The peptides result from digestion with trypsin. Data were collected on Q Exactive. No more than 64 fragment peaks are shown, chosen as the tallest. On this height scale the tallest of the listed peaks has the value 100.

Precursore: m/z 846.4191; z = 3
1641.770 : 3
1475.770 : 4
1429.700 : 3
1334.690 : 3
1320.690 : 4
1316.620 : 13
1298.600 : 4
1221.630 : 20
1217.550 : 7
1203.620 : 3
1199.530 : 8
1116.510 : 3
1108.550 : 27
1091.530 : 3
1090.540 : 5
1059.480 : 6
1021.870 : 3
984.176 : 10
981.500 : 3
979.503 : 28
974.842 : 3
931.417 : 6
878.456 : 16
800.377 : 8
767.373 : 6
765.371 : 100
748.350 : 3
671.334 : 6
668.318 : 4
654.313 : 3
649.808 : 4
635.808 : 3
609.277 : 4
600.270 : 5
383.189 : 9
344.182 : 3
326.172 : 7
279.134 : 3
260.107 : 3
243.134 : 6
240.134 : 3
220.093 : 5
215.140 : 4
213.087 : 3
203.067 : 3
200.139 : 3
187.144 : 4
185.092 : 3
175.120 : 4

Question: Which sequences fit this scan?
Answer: AKEDNIEMQGTVLETLPNTMFR
Certainty: 99%

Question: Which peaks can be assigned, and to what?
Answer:
175.120 y1
668.318 y5
765.371 y6
383.189 y6++
878.456 y7
979.503 y8
1108.550 y9
1221.630 y10
1320.690 y11
200.139 b2
671.334 b6
800.377 b7
931.417 b8
1059.480 b9
1116.510 b10
1217.550 b11
609.277 b11++
1316.620 b12
1429.700 b13
748.350 y6-NH3
1090.540 y9-H2O
1091.530 y9-NH3
1203.620 y10-H2O
981.500 y17-H2O++
654.313 b6-NH3
1199.530 b11-H2O
600.270 b11-H2O++
1298.600 b12-H2O
649.808 b12-H2O++
1641.770 b15-H2O
187.144 int. TL-CO
215.140 int. TL
243.134 int. IE
260.107 int. MQ
326.172 int. LET-H2O
344.182 int. LET

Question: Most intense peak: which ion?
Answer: At m/z 765.371: y6, corresponding to the last 6 residues (PNTMFR), charge 1+.

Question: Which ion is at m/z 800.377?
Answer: The ion b7 gives the peak at m/z 800.377; it corresponds to the first 7 residues (AKEDNIE), charge 1+.

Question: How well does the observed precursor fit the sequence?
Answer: Calculated m/z 846.4173 implies an error of +2.1 ppm.

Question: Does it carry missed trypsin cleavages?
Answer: Yes, 1; the enzyme did not cut after K2.